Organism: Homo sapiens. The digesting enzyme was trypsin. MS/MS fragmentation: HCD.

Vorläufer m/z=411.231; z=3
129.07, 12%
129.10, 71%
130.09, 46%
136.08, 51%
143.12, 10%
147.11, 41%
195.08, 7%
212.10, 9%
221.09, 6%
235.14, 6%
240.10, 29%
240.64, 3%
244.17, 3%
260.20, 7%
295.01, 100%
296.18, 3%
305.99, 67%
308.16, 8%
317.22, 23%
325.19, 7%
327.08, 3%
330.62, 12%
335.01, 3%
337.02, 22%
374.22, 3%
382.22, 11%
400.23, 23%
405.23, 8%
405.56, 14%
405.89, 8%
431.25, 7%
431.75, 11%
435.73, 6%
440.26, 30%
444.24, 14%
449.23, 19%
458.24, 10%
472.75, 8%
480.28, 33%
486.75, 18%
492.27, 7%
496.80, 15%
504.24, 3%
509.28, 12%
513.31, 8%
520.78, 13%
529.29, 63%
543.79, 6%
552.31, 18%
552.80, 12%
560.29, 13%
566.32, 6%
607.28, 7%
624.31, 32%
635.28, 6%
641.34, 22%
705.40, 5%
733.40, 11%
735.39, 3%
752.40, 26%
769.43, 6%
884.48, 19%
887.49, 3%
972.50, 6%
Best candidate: (pyro)-QQIRDKYGLK (prob. 99%)
Calculated mass: 1230.6721 Da
Backbone bonds with an ion: 8 of 9
Source protein: Complexin-2 (CPLX2, Q6PUV4)
Residues: 64-73
Neutral mass: 1230.671 Da
Order taken from the database: Q1-Q2
Peak assignments: y1-H2O at 129.10 | y1-NH3 at 130.09 | Imm-Y at 136.08 | y1 at 147.11 | a2 at 212.10 | int. YG at 221.09 | b2 at 240.10 | y4²⁺ at 240.64 | y2 at 260.20 | y5-NH3²⁺ at 296.18 | y3 at 317.22 | a3 at 325.19 | int. RDK at 400.23 | prec-H2O³⁺ at 405.23 | prec-NH3³⁺ at 405.56 | y7-H2O²⁺ at 431.25 | y7-NH3²⁺ at 431.75 | y7²⁺ at 440.26 | b7-H2O²⁺ at 449.23 | b7²⁺ at 458.24 | y4 at 480.28 | b8²⁺ at 486.75 | y8²⁺ at 496.80 | b4 at 509.28 | int. IRDK at 513.31 | b5-NH3 at 607.28 | b5 at 624.31 | b6-NH3 at 735.39 | b6 at 752.40 | b8 at 972.50